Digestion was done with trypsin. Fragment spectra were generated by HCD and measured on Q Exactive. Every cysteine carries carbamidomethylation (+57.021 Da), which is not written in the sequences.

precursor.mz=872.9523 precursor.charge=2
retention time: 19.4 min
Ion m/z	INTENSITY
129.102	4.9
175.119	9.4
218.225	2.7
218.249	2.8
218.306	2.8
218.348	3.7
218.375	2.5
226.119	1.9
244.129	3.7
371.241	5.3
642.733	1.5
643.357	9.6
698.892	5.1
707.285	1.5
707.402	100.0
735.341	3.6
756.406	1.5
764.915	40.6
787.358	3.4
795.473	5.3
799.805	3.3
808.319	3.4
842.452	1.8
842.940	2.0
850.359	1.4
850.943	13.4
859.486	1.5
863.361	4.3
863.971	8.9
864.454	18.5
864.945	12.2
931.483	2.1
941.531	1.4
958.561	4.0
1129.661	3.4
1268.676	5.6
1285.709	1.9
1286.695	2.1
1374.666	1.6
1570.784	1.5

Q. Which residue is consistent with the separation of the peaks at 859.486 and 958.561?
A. Peak-to-peak difference 99.075; matches valine (V), residue mass 99.068.

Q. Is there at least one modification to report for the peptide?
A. No, none.

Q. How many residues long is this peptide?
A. Residues: 15.

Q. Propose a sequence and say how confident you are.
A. {"TDDKPTEVGFQRPVR": "99%"}

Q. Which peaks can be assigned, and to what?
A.
* 175.119 = y1
* 244.129 = int. DK
* 371.241 = y3
* 643.357 = y11^2+
* 698.892 = y12-NH3^2+
* 707.402 = y12^2+
* 756.406 = y13-NH3^2+
* 764.915 = y13^2+
* 787.358 = b7
* 842.452 = y7-NH3
* 859.486 = y7
* 941.531 = y8-NH3
* 958.561 = y8
* 1268.676 = y11-NH3
* 1285.709 = y11
* 1374.666 = b12
* 1570.784 = b14